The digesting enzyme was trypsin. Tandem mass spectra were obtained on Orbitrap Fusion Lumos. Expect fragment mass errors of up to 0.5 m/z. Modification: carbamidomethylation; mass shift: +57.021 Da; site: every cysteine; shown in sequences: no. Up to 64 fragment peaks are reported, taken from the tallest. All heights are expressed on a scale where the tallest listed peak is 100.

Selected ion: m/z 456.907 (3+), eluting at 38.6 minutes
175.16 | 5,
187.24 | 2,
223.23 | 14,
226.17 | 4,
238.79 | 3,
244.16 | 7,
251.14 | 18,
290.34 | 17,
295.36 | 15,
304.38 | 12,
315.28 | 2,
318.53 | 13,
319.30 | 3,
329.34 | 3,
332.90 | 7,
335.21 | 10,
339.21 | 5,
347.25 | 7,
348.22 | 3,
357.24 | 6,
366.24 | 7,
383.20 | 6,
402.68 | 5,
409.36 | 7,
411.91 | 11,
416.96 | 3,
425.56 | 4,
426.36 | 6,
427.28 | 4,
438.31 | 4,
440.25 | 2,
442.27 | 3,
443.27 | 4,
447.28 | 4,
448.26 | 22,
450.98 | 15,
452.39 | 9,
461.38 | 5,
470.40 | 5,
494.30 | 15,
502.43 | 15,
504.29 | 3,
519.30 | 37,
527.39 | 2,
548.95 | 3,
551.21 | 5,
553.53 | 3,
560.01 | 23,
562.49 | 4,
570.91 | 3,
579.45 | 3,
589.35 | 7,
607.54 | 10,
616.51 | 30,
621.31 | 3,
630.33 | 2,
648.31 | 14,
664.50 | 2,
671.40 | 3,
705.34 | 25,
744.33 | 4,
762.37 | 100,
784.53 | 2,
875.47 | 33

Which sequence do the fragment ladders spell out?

The precursor appears at m/z 456.907 with charge 3+; its neutral mass is 1367.699 Da.

Reading from the C-terminal end, the y series starts at water plus a proton (19.018):
y1 175.16: +156.14 = R
y2 335.21: +160.05 = C(+57.02)
y3 448.26: +113.05 = L/I
y4 519.30: +71.04 = A
y5 648.31: +129.01 = E
y6 705.34: +57.03 = G
y7 762.37: +57.03 = G
y8 875.47: +113.10 = L/I
From: last y ion; to: whole peptide (MH+); difference: 493.24 = a gap, left open

The b ions, taken from the N-terminus, build up from a proton (1.007):
b2 251.14: +250.13 = a gap that could be H + L/I, or S + Y
b3 366.24: +115.10 = D
b4 494.30: +128.06 = K/Q
b6 664.50: +170.20 = a gap that could be A + V, or G + L/I

From these steps alone: [250.13]D(K/Q)LGGEALCR. L = Leu or Ile.

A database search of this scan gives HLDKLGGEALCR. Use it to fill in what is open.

HL accounts for the 250.13 gap (calc. 250.143).
Peptide mass: 1367.698 Da (calculated).

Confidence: firm
Ions assigned: y7 = 762.37; y4 = 519.30; y8 = 875.47; y11++ = 616.51; y6 = 705.34; y10++ = 560.01; y3 = 448.26; b2 = 251.14; prec-H2O+++ = 450.98; y9++ = 502.43; b4 = 494.30; a2 = 223.23; y5 = 648.31; b5++ = 304.38; y2 = 335.21; y11-H2O++ or b5 = 607.54; b9-H2O++ = 452.39; b6++ = 332.90; b3 = 366.24; b9++ = 461.38; y1 = 175.16; y8++ = 438.31; b6 = 664.50; y5-H2O = 630.33